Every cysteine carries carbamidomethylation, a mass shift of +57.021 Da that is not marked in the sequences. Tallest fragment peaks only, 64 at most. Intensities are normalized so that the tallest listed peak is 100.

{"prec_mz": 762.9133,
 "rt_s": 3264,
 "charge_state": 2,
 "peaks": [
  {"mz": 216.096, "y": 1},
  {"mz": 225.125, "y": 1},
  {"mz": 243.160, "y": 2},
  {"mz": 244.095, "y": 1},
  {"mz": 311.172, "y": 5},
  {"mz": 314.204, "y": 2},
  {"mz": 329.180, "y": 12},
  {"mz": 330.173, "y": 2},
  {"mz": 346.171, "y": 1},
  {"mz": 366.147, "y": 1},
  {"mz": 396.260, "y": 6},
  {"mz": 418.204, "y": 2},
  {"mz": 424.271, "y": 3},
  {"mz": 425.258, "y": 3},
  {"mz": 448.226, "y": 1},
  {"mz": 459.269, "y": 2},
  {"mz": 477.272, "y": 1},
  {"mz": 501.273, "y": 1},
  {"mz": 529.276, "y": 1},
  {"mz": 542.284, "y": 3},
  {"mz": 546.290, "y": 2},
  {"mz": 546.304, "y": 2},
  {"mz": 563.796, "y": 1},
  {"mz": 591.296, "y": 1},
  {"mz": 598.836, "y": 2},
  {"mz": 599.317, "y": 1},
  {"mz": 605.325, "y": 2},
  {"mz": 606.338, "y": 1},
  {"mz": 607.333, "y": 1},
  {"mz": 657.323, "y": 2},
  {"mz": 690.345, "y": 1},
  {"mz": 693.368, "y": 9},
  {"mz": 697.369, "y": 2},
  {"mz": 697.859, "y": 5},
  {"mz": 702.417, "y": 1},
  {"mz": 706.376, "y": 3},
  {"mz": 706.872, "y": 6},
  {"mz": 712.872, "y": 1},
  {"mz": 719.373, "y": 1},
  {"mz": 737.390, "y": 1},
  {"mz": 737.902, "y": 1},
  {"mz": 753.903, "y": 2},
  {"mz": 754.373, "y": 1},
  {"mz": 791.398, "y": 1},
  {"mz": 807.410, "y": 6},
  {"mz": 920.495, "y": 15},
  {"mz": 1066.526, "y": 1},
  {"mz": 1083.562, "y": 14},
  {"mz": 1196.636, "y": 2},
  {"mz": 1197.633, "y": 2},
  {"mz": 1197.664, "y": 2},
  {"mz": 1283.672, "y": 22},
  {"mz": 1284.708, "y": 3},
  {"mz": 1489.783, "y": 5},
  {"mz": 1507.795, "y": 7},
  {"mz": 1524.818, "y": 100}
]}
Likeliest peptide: LQSLYLNFKNER
Chance of being right: 0.99
Molecular formula: C69H109N19O20 | Theoretical neutral mass: 1523.8096 Da | Mass error: +1.6 ppm
What each peak is:
| m/z | ion |
|---|---|
| 1524.818 | precursor |
| 1283.672 | y10 |
| 920.495 | y7 |
| 1083.562 | y8 |
| 329.180 | b3 |
| 693.368 | y5 |
| 807.410 | y6 |
| 697.859 | y11-NH3²⁺ |
| 311.172 | b3-H2O |
| 542.284 | y8²⁺ |
| 706.376 | y11²⁺ |
| 418.204 | y3 |
| 546.304 | y4 |
| 598.836 | y9²⁺ |
| 753.903 | precursor-H2O²⁺ |
| 1197.633 | y9 iso1 |
| 697.369 | y11-H2O²⁺ |
| 605.325 | b5 |
| 1196.636 | y9 |
| 1066.526 | y8-NH3 |
| 225.125 | b2-NH3 |
| 477.272 | internal SLYL |
| 529.276 | y4-NH3 |

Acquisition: Species of origin: Flavobacterium johnsoniae. Sample conditions: medium: CYE medium. The proteins had been digested by trypsin. Run on timsTOF Pro.